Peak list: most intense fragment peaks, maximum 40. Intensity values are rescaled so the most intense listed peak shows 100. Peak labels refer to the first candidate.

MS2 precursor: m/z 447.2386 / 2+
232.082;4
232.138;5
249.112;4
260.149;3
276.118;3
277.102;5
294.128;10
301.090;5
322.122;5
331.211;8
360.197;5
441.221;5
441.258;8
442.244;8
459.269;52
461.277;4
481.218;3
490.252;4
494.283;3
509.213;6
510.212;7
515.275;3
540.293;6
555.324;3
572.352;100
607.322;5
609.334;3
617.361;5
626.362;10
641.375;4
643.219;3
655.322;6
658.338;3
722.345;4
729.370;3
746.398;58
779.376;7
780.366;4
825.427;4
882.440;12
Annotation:
y2+ +GR 232.138
y3+ +V 331.211
y4+ +Q 459.269
y5+ +I 572.352
y6+ +C[+71.0371] 746.398
b2+ +FC[+71.0371] 322.122
y4-H2O+ 441.258
y4-NH3+ 442.244
y5-NH3+ 555.324
y6-NH3+ 729.370
a2+ 294.128
Hits:
  FC[+71.0371]IQVGR (99%)
Modifications: propionamide on C2 | Calculated mass: 892.4589 Da | Share of listed intensity explained: 65% | Backbone bonds with an ion: 5 of 6 | Neutral mass: 892.463 Da | Specificity: one end was not made by the enzyme | Order taken from the database: G6-R7

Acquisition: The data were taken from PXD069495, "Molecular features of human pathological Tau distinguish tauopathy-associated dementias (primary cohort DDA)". Source species: Homo sapiens. Conditions of this sample: material: cerebral cortex; clinical group: chronic traumatic encephalopathy; extract: sarkosyl-insoluble fraction. The proteins underwent trypsin digestion. Instrument of acquisition: timsTOF Pro.